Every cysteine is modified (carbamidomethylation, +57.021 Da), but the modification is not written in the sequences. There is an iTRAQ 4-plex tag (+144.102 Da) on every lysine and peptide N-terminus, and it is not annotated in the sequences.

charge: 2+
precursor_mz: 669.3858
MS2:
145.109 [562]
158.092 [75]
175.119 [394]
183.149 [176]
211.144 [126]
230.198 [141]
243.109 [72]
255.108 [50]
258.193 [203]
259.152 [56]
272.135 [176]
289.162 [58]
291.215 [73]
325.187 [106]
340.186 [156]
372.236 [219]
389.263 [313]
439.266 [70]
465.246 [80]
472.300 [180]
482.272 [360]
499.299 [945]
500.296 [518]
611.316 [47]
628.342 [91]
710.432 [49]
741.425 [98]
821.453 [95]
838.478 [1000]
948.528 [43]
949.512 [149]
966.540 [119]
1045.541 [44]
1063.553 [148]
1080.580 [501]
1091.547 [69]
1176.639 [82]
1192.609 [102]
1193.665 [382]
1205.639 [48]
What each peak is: 145.109 whole tag; 158.092 y1-NH3; 175.119 y1; 183.149 internal PI-CO; 211.144 internal PI; 230.198 a1; 243.109 internal NQ; 258.193 b1; 272.135 y2-NH3; 289.162 y2; 325.187 internal PLN; 340.186 internal PIE; 372.236 b2; 472.300 a3; 482.272 y4-NH3; 499.299 y4; 500.296 b3; 611.316 y5-NH3; 628.342 y5; 710.432 b5; 741.425 y6; 838.478 y7; 948.528 y8-H2O; 949.512 y8-NH3; 966.540 y8; 1063.553 y9-NH3; 1080.580 y9
Call: INQPIEPLNR (prob. 99%)
Mods: only the fixed ones
Elemental formula: C56[13C]3H100N17[15N]O17
Mass error: -1.1 ppm
Protein: Cilia- and flagella-associated protein 90 (Cfap90, Q9DAR0)
Protein positions: 141-150
Neutral mass: 1336.757 Da
Order not fixed by the main ion series: P7-L8

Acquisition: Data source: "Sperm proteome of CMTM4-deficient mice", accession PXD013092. Sample: Mus musculus. Sample conditions: material: sperm; itraq mix: Cmtm4 knockout and wild type. Peptides were produced with trypsin as the protease. For these measurements the instrument was Q Exactive.